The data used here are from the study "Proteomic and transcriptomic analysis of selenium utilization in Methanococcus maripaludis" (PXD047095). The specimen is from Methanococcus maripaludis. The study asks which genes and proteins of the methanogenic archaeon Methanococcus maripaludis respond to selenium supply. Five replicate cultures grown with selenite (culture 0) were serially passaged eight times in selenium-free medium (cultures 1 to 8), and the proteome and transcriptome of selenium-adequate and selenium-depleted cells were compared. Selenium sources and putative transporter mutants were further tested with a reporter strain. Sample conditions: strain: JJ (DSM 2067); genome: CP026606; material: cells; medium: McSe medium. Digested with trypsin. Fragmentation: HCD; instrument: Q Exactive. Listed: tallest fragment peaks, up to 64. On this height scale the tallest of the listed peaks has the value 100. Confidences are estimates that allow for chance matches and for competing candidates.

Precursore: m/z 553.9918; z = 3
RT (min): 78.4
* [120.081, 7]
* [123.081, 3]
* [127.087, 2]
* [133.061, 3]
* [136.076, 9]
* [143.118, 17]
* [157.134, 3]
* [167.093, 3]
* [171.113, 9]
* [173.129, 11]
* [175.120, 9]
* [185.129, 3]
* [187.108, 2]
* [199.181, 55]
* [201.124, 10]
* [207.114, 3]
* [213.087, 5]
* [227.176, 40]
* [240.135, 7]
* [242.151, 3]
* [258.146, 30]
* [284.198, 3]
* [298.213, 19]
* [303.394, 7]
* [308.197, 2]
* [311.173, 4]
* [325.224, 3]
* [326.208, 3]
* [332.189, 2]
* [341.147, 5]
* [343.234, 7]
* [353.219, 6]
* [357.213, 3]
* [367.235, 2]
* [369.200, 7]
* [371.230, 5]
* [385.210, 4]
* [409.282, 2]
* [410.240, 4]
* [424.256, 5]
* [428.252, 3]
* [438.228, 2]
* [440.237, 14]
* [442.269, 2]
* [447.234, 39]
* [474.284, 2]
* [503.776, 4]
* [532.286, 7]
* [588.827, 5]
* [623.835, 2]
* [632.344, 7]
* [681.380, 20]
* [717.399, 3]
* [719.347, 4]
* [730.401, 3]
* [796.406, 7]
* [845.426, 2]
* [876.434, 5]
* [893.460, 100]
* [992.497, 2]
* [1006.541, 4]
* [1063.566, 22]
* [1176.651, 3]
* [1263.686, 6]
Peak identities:
175.120: y1
369.200: y2
440.237: y3
681.380: y5
796.406: y6
893.460: y7
447.234: y7^2
1006.541: y8
503.776: y8^2
1063.566: y9
532.286: y9^2
1176.651: y10
588.827: y10^2
1263.686: y11
632.344: y11^2
717.399: y13^2
227.176: b2
298.213: b3
876.434: y7-NH3
438.228: y7-H2O^2
623.835: y11-NH3^2
199.181: a2
143.118: int AV-CO
157.134: int LA-CO
171.113: int AV
173.129: int SL-CO
185.129: int LA
187.108: int VS
201.124: int SL
213.087: int PD
240.135: int AVS-H2O
242.151: int QI
258.146: int AVS
284.198: int LAV
341.147: int PDQ
357.213: int VSLG
371.230: int LAVS
719.347: int PDQIAH(cam)
Potential peptides:
1. LLAVSLGLPDQIAH(cam)R, 90%
Modifications: carbamidomethylation on H14 | Elemental formula: C74H126N22O21 | Theoretical neutral mass: 1658.9468 Da | Precursor mass error: +4.1 ppm | Protein's organism: Methanococcus maripaludis | Neutral mass: 1658.954 Da